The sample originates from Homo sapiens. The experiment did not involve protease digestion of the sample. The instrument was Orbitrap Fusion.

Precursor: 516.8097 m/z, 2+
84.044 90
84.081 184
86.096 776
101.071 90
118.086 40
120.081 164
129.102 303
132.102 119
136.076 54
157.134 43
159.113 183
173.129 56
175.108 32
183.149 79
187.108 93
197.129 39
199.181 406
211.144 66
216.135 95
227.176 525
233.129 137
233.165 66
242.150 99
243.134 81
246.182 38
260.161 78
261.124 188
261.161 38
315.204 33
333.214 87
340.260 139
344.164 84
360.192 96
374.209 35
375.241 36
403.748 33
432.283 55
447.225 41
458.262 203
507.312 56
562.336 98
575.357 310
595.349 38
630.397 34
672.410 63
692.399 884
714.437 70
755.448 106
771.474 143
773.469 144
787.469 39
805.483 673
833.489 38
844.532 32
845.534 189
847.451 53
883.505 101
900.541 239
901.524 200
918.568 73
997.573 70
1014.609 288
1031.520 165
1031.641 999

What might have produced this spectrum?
{"KVFSLPTQL": "99%"}

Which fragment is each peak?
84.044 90 immonium Q-NH3
84.081 184 immonium K-NH3
86.096 776 immonium L/I
101.071 90 immonium Q
118.086 40 unassigned
120.081 164 immonium F
129.102 303 unassigned
132.102 119 y1
136.076 54 unassigned
157.134 43 unassigned
159.113 183 unassigned
173.129 56 unassigned
175.108 32 unassigned
183.149 79 unassigned
187.108 93 unassigned
197.129 39 unassigned
199.181 406 unassigned
211.144 66 b2-NH3
216.135 95 unassigned
227.176 525 unassigned
233.129 137 unassigned
233.165 66 unassigned
242.150 99 y2-H2O
243.134 81 y2-NH3
246.182 38 unassigned
260.161 78 y2
261.124 188 unassigned
261.161 38 unassigned
315.204 33 unassigned
333.214 87 unassigned
340.260 139 unassigned
344.164 84 unassigned
360.192 96 unassigned
374.209 35 unassigned
375.241 36 b3
403.748 33 unassigned
432.283 55 unassigned
447.225 41 unassigned
458.262 203 y4
507.312 56 unassigned
562.336 98 unassigned
575.357 310 b5
595.349 38 unassigned
630.397 34 unassigned
672.410 63 b6
692.399 884 unassigned
714.437 70 unassigned
755.448 106 b7-H2O
771.474 143 unassigned
773.469 144 unassigned
787.469 39 unassigned
805.483 673 unassigned
833.489 38 unassigned
844.532 32 unassigned
845.534 189 unassigned
847.451 53 unassigned
883.505 101 b8-H2O
900.541 239 unassigned
901.524 200 b8
918.568 73 unassigned
997.573 70 unassigned
1014.609 288 unassigned
1031.520 165 unassigned
1031.641 999 unassigned
Probably mixed in: ILLPYVSKV, 2+, precursor 516.33. Ions: y1 118.086, b2 227.176, y2 246.182, y3 333.214, b3 340.260, y4 432.283, y5 595.349, y6 692.399, y7 805.483, y8 918.568